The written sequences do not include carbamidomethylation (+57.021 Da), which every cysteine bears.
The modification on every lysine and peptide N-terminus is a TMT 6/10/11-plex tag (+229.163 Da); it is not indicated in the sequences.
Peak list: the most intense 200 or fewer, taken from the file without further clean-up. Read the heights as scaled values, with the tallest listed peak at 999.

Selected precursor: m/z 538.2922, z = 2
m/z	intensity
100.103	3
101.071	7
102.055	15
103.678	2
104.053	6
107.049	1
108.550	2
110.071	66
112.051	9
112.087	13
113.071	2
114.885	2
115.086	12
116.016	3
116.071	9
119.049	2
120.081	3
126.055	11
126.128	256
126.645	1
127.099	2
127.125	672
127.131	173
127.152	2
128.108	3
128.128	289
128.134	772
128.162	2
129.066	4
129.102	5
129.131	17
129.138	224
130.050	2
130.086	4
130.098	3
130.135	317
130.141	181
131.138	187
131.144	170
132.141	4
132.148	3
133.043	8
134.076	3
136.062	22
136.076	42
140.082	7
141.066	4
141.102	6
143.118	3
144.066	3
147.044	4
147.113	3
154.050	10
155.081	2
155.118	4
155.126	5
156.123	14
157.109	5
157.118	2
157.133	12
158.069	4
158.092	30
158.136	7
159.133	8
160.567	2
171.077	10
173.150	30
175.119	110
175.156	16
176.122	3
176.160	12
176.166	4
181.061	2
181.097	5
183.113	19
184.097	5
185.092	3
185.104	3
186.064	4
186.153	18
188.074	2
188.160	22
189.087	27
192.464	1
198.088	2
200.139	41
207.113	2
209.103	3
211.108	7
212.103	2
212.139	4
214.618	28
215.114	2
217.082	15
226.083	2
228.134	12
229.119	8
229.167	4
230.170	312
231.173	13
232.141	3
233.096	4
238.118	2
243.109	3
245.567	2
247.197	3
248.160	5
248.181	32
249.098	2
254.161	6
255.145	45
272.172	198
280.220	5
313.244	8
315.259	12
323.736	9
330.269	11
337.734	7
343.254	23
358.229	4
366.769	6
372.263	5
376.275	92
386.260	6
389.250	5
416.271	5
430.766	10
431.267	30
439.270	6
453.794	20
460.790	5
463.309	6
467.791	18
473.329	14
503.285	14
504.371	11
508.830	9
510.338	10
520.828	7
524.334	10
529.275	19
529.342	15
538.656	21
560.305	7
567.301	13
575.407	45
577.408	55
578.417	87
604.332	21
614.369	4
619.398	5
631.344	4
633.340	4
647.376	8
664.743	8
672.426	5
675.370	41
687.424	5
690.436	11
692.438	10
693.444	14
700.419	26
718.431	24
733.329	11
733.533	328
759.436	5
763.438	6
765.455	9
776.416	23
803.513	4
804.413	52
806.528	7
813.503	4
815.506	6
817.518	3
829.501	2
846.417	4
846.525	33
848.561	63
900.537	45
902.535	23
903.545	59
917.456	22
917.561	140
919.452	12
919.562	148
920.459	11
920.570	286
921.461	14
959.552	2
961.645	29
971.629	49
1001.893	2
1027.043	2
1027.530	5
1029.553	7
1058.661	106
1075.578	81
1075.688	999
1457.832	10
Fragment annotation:
mz,ion
175.119,y1
272.172,y2
733.329,y6
343.254,b1
503.285,b2
604.332,b3
675.370,b4
804.413,b5
157.109,y1-H2O
158.092,y1-NH3
254.161,y2-H2O
255.145,y2-NH3
315.259,a1
647.376,a4
776.416,a5
1075.578,parent
102.055,E immonium
112.087,R-NH3 immonium
133.043,C(cam) immonium
230.170,intact tag
126.128,tag reporter
127.125,tag reporter
127.131,tag reporter
128.128,tag reporter
128.134,tag reporter
129.131,tag reporter
129.138,tag reporter
130.135,tag reporter
130.141,tag reporter
131.138,tag reporter
131.144,tag reporter
132.141,tag reporter iso1
132.148,tag reporter iso1
176.122,y1 iso1
231.173,intact tag iso1
ID: LCTAEPR (very likely)
Modifications: only the fixed ones | Formula: C42[13C]4H79N12[15N]O14S | Error: +0.4 ppm | Share of listed intensity explained: 53% | Bonds covered: 6 of 6 | Protein match: Tetratricopeptide repeat protein 12 (TTC12, Q9H892) | Protein positions: 675-681 | Measured neutral mass: 1074.570 Da

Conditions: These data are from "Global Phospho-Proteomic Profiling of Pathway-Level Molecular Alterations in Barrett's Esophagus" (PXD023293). The sample under study is from Homo sapiens. The digest was prepared with trypsin. Instrument = Q Exactive HF-X. Charge deconvolution was applied to those fragments whose charge was readable.